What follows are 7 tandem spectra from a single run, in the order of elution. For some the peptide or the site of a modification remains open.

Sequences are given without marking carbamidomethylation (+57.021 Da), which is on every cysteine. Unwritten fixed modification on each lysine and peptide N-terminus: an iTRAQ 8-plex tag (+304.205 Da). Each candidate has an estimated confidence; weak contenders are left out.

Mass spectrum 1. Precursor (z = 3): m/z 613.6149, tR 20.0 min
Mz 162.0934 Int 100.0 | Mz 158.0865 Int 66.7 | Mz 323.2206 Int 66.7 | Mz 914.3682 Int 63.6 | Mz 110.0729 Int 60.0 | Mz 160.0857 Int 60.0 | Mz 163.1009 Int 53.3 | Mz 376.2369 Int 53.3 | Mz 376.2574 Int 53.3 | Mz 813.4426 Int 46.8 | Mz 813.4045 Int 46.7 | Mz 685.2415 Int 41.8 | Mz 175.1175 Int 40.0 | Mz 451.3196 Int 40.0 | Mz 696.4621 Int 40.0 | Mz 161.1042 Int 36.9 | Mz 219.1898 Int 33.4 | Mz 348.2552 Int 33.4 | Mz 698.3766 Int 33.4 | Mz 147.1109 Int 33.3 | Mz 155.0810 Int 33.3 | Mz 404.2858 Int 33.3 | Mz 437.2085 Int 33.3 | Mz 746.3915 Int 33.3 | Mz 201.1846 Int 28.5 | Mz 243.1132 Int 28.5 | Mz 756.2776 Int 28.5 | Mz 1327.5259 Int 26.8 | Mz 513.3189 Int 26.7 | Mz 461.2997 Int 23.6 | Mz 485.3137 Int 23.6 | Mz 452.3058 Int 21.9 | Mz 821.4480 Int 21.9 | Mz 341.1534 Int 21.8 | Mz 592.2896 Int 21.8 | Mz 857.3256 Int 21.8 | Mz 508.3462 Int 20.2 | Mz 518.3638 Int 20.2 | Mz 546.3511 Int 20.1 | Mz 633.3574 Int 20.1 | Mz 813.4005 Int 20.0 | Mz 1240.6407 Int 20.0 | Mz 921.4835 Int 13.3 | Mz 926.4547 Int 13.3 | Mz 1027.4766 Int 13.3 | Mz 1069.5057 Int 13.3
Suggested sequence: no peptide assigned
Measured neutral mass: 1837.823 Da

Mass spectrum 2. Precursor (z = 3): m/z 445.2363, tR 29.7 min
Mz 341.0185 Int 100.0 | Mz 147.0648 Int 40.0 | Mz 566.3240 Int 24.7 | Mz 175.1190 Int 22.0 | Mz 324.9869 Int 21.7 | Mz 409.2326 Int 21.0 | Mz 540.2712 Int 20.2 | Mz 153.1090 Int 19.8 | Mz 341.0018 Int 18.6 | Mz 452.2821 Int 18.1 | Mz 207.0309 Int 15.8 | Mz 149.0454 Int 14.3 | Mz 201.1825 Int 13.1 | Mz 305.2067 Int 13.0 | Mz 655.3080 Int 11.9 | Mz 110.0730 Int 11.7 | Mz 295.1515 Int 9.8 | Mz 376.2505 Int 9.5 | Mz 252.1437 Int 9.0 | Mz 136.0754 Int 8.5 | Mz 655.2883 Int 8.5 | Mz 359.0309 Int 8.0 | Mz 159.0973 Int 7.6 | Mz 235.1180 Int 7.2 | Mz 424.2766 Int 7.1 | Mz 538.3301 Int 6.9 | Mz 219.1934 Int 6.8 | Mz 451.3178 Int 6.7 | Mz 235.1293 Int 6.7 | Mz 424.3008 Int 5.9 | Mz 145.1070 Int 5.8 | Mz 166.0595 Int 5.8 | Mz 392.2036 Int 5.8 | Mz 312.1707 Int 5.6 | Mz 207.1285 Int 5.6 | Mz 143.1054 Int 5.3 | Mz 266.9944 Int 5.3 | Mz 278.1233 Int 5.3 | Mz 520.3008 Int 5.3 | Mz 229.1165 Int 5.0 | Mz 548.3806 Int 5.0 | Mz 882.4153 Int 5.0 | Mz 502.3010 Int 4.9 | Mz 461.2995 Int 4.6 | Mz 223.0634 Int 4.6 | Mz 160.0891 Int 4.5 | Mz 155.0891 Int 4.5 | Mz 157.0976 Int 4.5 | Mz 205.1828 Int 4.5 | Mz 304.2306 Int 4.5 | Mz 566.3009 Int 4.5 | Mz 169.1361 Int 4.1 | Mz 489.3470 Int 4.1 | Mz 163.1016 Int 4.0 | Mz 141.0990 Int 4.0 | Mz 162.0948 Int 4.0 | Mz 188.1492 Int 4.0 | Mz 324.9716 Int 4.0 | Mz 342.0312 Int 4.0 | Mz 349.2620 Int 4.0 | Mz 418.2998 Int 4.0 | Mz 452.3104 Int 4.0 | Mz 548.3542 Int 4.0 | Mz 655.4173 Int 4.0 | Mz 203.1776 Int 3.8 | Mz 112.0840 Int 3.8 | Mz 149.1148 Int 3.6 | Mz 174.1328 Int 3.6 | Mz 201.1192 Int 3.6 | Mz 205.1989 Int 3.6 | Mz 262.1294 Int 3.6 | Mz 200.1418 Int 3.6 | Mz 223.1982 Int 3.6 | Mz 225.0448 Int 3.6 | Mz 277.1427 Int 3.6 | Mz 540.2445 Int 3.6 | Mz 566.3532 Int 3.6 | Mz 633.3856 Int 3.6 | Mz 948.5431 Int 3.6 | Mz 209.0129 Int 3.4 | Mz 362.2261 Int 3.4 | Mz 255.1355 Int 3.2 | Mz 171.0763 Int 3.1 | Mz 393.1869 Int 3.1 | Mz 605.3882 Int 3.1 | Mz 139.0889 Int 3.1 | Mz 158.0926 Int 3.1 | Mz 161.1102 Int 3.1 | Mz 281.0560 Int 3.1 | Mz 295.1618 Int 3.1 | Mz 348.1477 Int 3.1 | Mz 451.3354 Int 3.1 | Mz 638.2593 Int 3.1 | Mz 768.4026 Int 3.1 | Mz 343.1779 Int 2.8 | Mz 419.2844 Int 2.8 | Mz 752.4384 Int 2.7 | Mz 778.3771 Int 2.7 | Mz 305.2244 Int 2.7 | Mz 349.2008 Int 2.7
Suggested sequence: FNIDMPHR
Confidence: 0.99
Error: -3.3 ppm
Explained intensity: 21%
Protein: protein kinase C (PRKCQ, A0ABI7YZR1)
Measured neutral mass: 1332.687 Da
Fragment annotation: 110.0730 is Imm-H, 158.0926 is y1-NH3, 175.1190 is y1, 262.1294 is y4-NH3^2, 295.1515 is y2-NH3, 392.2036 is y3-NH3, 409.2326 is y3, 452.2821 is b1, 538.3301 is a2, 540.2712 is y4, 566.3240 is b2, 655.2883 is y5, 882.4153 is y7

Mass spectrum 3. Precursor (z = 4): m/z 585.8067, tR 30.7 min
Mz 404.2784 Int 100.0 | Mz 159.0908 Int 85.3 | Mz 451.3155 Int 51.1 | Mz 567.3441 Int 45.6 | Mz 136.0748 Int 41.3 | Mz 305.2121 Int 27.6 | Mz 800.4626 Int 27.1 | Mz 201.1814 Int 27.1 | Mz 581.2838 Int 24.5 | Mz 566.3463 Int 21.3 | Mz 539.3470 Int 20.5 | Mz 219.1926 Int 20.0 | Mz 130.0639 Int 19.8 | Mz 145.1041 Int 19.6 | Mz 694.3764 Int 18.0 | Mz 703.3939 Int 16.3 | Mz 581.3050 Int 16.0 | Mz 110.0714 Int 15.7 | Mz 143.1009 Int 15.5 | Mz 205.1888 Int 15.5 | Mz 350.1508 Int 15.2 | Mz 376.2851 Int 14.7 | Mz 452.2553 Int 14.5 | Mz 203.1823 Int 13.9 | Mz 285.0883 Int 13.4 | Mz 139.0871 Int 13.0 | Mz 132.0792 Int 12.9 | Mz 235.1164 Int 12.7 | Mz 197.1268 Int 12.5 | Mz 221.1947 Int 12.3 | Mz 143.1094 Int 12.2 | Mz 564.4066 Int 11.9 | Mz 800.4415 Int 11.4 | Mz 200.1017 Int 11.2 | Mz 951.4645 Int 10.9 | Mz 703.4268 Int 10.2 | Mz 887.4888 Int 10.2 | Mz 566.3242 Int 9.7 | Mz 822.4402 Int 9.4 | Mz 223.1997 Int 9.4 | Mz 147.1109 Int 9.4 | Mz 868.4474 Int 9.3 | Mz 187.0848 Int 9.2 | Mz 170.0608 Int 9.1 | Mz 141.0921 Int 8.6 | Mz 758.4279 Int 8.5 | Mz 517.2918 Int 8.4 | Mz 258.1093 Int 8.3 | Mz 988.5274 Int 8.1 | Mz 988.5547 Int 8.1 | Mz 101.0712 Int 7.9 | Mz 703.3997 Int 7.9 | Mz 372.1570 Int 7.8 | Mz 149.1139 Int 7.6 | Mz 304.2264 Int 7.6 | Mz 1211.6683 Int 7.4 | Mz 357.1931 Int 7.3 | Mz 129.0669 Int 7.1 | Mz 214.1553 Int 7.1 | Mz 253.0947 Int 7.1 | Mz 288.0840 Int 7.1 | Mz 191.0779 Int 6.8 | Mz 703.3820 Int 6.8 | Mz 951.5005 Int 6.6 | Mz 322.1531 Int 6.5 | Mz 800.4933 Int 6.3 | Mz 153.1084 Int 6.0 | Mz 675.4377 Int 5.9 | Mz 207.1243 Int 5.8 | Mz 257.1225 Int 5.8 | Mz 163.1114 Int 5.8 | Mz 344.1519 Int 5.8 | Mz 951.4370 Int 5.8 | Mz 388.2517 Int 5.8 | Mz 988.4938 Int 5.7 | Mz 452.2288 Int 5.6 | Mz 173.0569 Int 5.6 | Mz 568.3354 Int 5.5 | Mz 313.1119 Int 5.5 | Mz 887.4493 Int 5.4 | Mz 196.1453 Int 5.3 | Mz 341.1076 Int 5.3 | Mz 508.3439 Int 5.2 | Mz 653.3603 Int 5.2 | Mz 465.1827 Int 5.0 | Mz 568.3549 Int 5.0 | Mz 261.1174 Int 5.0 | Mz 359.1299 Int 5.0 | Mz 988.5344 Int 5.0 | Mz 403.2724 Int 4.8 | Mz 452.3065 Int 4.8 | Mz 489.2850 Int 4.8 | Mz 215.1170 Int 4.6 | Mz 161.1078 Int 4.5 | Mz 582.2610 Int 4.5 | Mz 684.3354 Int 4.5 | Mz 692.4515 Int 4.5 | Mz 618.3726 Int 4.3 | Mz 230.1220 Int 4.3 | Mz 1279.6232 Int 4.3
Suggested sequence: VYWDNGAQITSPHDK picked at isotope +1
Confidence: 0.85
Other contenders: VYWETGAQITSPHDK - 0.05
More than one sequence is compatible with the scan.
Explained intensity: 43%
Measured neutral mass: 2339.198 Da (M+1 peak)
Fragment annotation, taking the likeliest candidate: 101.0712 is Imm-Q, 110.0714 is Imm-H, 136.0748 is Imm-Y, 159.0908 is Imm-W, 257.1225 is int. GAQ, 305.2121 is whole tag, 322.1531 is int. SPH, 376.2851 is a1, 404.2784 is b1, 451.3155 is y1, 539.3470 is a2, 566.3463 is y2, 567.3441 is b2, 581.3050 is precursor-NH3^4, 703.3997 is y3, 800.4626 is y4, 868.4474 is b4, 887.4493 is b13^2, 887.4888 is y5, 988.5344 is y6, 1211.6683 is y8-H2O

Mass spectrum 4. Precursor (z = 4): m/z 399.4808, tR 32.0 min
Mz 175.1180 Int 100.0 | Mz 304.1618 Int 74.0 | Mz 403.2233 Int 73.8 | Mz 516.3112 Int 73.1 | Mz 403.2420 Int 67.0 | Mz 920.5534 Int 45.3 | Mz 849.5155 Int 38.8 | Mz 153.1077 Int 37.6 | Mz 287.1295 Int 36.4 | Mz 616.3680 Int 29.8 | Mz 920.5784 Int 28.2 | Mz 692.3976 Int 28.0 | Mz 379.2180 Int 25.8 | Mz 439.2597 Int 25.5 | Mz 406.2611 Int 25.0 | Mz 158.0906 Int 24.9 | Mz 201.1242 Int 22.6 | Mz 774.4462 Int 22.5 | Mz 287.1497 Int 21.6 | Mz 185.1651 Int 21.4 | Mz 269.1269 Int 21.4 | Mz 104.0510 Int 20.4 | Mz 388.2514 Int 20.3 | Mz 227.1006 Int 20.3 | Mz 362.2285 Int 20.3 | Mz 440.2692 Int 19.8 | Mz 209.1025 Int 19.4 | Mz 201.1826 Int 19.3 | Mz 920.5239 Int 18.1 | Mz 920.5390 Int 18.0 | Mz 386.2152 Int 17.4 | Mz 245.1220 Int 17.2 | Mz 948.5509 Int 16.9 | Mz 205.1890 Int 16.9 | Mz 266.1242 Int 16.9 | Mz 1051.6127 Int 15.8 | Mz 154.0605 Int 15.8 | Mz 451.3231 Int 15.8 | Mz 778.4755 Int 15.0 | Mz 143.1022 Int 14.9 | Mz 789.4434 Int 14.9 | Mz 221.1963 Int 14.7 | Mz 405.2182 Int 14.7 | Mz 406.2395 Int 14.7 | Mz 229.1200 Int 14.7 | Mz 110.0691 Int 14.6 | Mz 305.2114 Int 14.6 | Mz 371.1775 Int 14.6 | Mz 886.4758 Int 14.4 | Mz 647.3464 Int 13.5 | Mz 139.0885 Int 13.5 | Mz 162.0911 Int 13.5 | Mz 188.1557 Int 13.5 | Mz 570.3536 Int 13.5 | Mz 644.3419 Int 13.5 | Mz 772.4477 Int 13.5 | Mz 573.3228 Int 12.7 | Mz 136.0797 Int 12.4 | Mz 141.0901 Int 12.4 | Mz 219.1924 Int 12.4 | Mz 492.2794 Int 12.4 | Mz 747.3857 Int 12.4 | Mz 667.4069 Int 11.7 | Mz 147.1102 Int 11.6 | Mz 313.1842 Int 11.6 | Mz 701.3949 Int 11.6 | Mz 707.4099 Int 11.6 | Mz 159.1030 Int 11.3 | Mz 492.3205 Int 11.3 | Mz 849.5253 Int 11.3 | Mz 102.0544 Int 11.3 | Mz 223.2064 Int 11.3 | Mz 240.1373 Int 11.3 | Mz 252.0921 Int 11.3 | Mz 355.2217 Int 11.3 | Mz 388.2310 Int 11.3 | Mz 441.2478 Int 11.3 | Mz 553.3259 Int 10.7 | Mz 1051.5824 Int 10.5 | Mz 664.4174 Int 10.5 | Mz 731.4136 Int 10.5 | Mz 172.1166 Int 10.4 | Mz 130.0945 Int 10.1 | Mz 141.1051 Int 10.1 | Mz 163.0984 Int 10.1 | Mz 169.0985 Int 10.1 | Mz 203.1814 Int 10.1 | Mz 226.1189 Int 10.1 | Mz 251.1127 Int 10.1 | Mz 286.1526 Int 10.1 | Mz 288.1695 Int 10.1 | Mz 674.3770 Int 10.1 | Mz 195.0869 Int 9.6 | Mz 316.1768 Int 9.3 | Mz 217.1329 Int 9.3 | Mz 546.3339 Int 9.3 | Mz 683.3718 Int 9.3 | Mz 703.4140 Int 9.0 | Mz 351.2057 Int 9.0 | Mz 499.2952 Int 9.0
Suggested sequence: TFRPAAMLVER
Confidence: 0.99
Error: -1.7 ppm
Explained intensity: 36%
Measured neutral mass: 1593.894 Da
Fragment annotation: 102.0544 is Imm-E, 104.0510 is Imm-M, 158.0906 is y1-NH3, 175.1180 is y1, 286.1526 is y2-H2O, 287.1295 is y2-NH3, 304.1618 is y2, 305.2114 is whole tag, 355.2217 is b3^2, 386.2152 is y7-H2O^2, 403.2233 is y3, 406.2611 is b1, 439.2597 is b5^2, 499.2952 is y4-NH3, 516.3112 is y4, 553.3259 is b2, 647.3464 is y5, 692.3976 is b3-NH3, 789.4434 is y7, 886.4758 is y8, 920.5534 is a6, 948.5509 is b6

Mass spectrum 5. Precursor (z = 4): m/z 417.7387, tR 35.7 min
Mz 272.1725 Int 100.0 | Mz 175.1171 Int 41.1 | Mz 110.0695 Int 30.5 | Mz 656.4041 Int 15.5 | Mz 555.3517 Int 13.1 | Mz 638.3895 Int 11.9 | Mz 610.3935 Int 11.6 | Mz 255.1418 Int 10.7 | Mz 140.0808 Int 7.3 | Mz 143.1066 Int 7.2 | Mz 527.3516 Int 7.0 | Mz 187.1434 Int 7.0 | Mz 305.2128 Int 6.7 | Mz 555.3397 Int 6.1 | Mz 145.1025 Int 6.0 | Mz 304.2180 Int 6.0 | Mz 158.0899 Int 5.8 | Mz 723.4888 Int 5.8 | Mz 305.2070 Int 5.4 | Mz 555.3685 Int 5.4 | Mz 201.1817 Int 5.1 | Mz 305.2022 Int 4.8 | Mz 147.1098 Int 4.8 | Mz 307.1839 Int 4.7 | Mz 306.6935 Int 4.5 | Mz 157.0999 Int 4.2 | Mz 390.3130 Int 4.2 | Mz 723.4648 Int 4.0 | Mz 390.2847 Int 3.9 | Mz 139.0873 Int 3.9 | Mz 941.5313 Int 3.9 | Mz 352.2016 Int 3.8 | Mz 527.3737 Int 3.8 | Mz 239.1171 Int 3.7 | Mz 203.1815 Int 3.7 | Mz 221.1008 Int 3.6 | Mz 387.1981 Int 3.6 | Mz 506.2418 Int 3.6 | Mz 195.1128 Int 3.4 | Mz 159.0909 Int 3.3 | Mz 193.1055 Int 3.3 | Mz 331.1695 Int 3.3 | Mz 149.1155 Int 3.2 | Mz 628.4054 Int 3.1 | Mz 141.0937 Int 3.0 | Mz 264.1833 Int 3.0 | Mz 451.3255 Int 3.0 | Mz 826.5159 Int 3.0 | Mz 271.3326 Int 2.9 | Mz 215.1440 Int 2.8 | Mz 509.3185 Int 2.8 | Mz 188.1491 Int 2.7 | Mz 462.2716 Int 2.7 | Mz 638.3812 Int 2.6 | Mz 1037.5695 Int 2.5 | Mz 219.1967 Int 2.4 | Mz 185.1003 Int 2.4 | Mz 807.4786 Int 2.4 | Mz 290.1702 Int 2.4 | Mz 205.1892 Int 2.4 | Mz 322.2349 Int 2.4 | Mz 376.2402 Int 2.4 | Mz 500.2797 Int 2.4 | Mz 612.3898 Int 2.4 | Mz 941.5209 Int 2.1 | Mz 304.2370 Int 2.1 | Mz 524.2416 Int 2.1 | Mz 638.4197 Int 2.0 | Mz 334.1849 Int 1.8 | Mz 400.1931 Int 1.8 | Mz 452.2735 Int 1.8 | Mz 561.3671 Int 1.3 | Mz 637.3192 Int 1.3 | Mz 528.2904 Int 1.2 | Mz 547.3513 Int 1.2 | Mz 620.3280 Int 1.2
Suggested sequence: LHTLGDNLLDPR
Confidence: 0.99
Error: -3.1 ppm
Explained intensity: 58%
Protein: Laminin subunit beta 2 (LAMB2, A0ABI8ASV9)
Measured neutral mass: 1666.926 Da
Fragment annotation: 110.0695 is Imm-H, 158.0899 is y1-NH3, 175.1171 is y1, 185.1003 is y3-H2O^2, 255.1418 is y2-NH3, 272.1725 is y2, 305.2128 is whole tag, 307.1839 is y5^2, 376.2402 is b4-H2O^2, 387.1981 is y3, 462.2716 is b6-H2O^2, 500.2797 is y4, 527.3516 is a2, 528.2904 is b7^2, 555.3517 is b2, 628.4054 is a3, 638.3895 is b3-H2O, 656.4041 is b3, 826.5159 is b5, 941.5313 is b6, 1037.5695 is b7-H2O

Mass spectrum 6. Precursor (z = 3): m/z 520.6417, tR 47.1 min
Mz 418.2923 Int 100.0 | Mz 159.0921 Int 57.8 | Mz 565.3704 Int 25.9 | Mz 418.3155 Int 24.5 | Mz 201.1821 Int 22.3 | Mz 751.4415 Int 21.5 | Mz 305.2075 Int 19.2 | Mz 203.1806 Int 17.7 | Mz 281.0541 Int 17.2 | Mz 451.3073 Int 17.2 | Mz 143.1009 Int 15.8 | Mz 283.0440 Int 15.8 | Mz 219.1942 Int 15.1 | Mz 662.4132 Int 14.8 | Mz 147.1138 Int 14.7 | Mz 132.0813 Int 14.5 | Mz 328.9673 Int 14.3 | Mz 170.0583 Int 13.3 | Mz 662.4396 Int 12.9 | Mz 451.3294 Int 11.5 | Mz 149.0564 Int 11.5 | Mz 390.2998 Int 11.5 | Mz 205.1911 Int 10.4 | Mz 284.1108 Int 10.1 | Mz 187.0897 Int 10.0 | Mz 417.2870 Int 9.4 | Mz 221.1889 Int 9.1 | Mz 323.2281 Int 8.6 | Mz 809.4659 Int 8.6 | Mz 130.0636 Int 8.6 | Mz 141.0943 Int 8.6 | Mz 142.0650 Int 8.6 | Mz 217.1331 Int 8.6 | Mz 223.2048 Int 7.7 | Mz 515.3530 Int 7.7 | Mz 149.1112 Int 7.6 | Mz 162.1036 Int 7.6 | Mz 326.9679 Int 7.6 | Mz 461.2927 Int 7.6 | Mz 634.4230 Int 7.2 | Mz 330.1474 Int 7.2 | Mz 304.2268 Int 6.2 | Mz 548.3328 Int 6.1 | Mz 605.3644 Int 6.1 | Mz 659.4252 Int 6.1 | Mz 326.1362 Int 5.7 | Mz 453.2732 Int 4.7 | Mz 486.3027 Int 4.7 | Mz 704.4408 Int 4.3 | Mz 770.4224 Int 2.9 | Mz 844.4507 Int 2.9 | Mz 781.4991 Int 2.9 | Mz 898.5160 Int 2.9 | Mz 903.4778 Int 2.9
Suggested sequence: LPFFWNK
Confidence: 0.65
Measured neutral mass: 1558.903 Da
Fragment annotation: 159.0921 is Imm-W, 390.2998 is a1, 418.2923 is b1, 515.3530 is b2, 548.3328 is y2-NH3, 565.3704 is y2, 634.4230 is a3, 662.4132 is b3, 751.4415 is y3, 898.5160 is y4

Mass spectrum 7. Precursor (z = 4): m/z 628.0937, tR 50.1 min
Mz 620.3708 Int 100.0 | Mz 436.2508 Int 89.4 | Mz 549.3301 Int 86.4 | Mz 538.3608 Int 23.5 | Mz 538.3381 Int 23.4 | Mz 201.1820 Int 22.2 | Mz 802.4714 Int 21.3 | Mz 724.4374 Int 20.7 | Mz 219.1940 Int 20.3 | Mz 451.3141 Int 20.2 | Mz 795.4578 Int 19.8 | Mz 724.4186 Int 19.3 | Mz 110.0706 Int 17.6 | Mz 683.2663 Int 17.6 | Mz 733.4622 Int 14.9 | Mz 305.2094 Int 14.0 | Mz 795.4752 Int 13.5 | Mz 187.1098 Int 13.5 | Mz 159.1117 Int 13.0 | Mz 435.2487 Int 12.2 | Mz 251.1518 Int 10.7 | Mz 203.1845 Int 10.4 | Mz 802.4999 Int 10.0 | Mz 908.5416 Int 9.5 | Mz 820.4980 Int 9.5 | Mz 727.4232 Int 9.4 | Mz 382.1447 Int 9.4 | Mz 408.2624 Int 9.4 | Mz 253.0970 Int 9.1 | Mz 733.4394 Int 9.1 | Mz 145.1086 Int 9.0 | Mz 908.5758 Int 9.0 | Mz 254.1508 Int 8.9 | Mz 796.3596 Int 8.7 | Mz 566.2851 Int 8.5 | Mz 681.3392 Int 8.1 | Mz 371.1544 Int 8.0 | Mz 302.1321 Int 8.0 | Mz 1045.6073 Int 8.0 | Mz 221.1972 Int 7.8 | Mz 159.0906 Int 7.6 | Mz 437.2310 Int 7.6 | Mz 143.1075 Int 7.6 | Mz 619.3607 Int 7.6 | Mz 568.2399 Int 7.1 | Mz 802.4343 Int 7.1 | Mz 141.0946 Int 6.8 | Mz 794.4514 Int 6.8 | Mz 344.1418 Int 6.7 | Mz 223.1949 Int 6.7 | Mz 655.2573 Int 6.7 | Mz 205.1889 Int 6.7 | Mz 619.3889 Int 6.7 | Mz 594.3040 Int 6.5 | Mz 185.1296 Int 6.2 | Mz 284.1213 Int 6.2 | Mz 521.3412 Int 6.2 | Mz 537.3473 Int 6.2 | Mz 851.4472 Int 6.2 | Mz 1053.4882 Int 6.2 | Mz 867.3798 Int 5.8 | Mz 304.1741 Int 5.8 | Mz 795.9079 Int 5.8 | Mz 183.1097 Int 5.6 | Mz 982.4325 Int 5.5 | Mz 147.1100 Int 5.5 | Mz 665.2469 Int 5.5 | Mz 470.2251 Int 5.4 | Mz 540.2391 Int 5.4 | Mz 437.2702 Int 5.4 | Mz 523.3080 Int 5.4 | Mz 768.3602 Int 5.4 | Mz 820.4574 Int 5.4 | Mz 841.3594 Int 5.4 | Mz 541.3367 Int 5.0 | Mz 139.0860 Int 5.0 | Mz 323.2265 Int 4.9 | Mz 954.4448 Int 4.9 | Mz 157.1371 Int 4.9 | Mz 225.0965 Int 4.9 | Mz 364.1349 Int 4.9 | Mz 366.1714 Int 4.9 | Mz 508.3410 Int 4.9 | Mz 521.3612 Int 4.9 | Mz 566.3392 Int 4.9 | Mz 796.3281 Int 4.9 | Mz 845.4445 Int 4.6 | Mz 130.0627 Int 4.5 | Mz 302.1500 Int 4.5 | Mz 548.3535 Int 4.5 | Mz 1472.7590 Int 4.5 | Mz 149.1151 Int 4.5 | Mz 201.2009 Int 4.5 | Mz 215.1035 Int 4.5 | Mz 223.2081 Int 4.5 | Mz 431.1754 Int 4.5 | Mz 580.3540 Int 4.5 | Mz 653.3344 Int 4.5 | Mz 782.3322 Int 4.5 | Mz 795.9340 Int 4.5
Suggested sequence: MIALSVDSVEDHLAWSK
Confidence: 0.99
Error: -2.0 ppm
Explained intensity: 49%
Protein: Peroxiredoxin-6 (PRDX6, A0ABI7WE97)
Measured neutral mass: 2508.346 Da
Fragment annotation: 110.0706 is Imm-H, 159.0906 is Imm-W, 159.1117 is int. SV-CO, 185.1296 is int. IA, 187.1098 is int. SV, 215.1035 is int. VD, 251.1518 is int. HL, 302.1321 is int. SVD, 408.2624 is a1, 431.1754 is int. DSVE, 436.2508 is b1, 451.3141 is y1, 521.3412 is a2, 523.3080 is y6^2, 538.3608 is y2, 549.3301 is b2, 620.3708 is b3, 724.4374 is y3, 733.4622 is b4, 795.4752 is y4, 795.9079 is y11^2, 802.4714 is b5-H2O, 820.4980 is b5, 845.4445 is y12^2, 908.5416 is y5, 1045.6073 is y6

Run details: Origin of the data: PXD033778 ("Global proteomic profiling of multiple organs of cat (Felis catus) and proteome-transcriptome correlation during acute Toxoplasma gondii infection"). Sample origin: Felis catus. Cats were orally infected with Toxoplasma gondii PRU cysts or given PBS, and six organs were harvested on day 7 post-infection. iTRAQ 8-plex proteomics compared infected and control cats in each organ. Conditions of this sample: time: 7 days post-infection. Peptides were produced with trypsin as the protease. Measurements were performed with TripleTOF 5600 as the instrument.